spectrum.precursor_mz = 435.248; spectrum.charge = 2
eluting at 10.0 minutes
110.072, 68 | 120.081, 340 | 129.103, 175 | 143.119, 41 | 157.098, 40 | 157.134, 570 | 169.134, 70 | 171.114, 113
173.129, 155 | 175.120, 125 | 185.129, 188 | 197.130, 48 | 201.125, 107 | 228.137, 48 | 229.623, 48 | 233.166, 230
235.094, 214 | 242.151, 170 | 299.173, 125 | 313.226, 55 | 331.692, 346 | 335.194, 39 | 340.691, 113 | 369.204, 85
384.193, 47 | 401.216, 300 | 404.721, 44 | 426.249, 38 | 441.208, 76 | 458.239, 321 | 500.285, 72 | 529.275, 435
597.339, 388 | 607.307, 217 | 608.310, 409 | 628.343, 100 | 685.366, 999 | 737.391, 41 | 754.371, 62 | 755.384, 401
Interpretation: ALGVAPGER
Probability correct: 98%
Other contenders: none in contention
Chemical formula: C37H64N12O12; Theoretical neutral mass: 868.4767 Da; Explained intensity: 46%; Backbone bonds with an ion: 5 of 8; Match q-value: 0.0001; Source protein: acetate--CoA ligase (DEACI_1405, A0A8S0XWJ5); Location: 90-98; Organism: Acididesulfobacillus acetoxydans; Measured neutral mass: 868.481 Da; Residues the ladder does not order: A1-L2, P6-E8
Labelled peaks:
internal-GV-CO 129.103
internal-LG-CO 143.119
internal-GV 157.098
a2 157.134
internal-LG 171.114
y1 175.120
b2 185.129
internal-GVA 228.137
y4^2 229.623
b3 242.151
y4-NH3 441.208
y4 458.239
y5 529.275
y6 628.343
y7 685.366

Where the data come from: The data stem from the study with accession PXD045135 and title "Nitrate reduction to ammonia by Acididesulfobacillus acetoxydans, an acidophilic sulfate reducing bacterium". Sample species: Acididesulfobacillus acetoxydans. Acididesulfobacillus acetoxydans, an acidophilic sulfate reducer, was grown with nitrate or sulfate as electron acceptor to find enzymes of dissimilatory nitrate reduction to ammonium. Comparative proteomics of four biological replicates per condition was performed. Recorded for this sample: strain: DSM 29876; material: cells; medium: anoxic basal medium with glycerol and yeast extract; time: mid-exponential phase; treatment: nitrate as electron acceptor (20 mM nitrate). The digest was prepared with trypsin. The spectra come from Orbitrap Exploris 480, and fragmentation was by HCD.